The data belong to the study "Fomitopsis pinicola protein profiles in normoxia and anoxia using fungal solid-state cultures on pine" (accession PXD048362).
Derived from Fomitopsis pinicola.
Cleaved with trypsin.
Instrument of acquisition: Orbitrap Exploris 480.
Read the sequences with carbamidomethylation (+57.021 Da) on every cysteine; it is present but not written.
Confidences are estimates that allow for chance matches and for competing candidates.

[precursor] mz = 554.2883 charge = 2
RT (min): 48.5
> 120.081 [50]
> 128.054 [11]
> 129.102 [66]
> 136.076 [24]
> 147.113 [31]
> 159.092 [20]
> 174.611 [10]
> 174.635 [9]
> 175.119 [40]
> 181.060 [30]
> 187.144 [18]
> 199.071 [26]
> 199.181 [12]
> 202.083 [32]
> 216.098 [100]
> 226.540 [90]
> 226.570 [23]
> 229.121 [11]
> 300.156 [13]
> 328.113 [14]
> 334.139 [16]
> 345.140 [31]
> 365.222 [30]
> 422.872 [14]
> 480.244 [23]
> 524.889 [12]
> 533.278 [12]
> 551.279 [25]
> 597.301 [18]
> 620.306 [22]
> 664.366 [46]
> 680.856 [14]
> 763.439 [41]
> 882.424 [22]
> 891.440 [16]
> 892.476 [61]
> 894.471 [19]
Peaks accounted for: {"147.113": "y1 +K", "365.222": "y3 +FA", "480.244": "y4 +D", "551.279": "y5 +A", "664.366": "y6 +L", "763.439": "y7 +V", "892.476": "y8 +E", "216.098": "b2 +SQ", "345.140": "b3 +E", "129.102": "y1-H2O", "199.071": "b2-NH3", "328.113": "b3-NH3", "300.156": "internal LAD", "334.139": "internal ADF", "120.081": "imm. F"}
Match: SQEVLADFAK
Posterior probability: 99%
Alternatives: n/a
Chemical formula: C49H78N12O17
Error: +1.1 ppm
Intensity explained: 54%
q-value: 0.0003
From protein: Trehalase (FOMPIDRAFT_121769, S8E6J1)
Position in protein: 100-109
Observed mass: 1106.562 Da